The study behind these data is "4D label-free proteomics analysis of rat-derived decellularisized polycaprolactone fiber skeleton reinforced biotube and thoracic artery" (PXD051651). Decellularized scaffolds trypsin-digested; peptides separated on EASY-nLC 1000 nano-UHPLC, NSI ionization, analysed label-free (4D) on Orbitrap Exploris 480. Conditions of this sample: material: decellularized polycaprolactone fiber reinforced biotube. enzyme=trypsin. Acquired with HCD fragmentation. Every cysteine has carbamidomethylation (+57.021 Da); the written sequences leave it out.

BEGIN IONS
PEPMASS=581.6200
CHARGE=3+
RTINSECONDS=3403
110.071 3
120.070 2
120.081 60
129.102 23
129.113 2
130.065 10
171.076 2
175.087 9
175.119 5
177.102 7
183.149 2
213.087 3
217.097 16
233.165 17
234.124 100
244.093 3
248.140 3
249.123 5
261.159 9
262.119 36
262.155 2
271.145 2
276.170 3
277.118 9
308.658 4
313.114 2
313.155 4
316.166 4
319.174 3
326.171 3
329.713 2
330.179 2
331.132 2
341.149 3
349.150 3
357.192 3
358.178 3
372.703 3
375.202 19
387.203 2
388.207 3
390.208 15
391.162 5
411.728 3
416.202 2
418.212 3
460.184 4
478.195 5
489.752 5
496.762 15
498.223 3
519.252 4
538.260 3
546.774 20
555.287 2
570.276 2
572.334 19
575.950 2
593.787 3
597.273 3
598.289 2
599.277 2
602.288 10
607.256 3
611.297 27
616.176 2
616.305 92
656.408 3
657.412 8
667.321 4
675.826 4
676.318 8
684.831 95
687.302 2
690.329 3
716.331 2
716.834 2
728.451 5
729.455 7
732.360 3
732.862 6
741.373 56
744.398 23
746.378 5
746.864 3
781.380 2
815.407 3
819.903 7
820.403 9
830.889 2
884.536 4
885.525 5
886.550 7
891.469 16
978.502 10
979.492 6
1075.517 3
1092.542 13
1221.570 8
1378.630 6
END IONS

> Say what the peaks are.
| m/z | ion |
|---|---|
| 175.119 | y1 |
| 262.155 | y2 |
| 319.174 | y3 |
| 390.208 | y4 |
| 519.252 | y5 |
| 616.305 | y6 |
| 308.658 | y6++ |
| 744.398 | y7 |
| 372.703 | y7++ |
| 891.469 | y8 |
| 978.502 | y9 |
| 489.752 | y9++ |
| 1092.542 | y10 |
| 546.774 | y10++ |
| 611.297 | y11++ |
| 684.831 | y12++ |
| 741.373 | y13++ |
| 262.119 | b2 |
| 375.202 | b3 |
| 598.289 | y6-H2O |
| 599.277 | y6-NH3 |
| 1075.517 | y10-NH3 |
| 538.260 | y10-NH3++ |
| 602.288 | y11-H2O++ |
| 675.826 | y12-H2O++ |
| 676.318 | y12-NH3++ |
| 732.862 | y13-NH3++ |
| 357.192 | b3-H2O |
| 358.178 | b3-NH3 |
| 732.360 | b13-H2O++ |
| 234.124 | a2 |
| 575.950 | precursor-NH3+++ |
| 233.165 | int(FI-CO) |
| 244.093 | int(EN) |
| 249.123 | int(FE-CO) |
| 261.159 | int(FI) |
| 276.170 | int(FK) |
| 277.118 | int(FE) |
| 349.150 | int(NSF) |
| 391.162 | int(FEN) |
| 478.195 | int(FENS) |
| 120.081 | immonium F |
| 129.113 | immonium R |

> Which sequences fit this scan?
NFIFENSFKPEAGSR
Confidence: secure
Runners-up: none

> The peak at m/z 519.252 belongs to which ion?
The ion y5 accounts for m/z 519.252: the last 5 residues (EAGSR), charge 1+.

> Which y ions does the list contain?
y1, y2, y3, y4, y5, y6, y7, y8, y9, y10, y11, y12 and y13.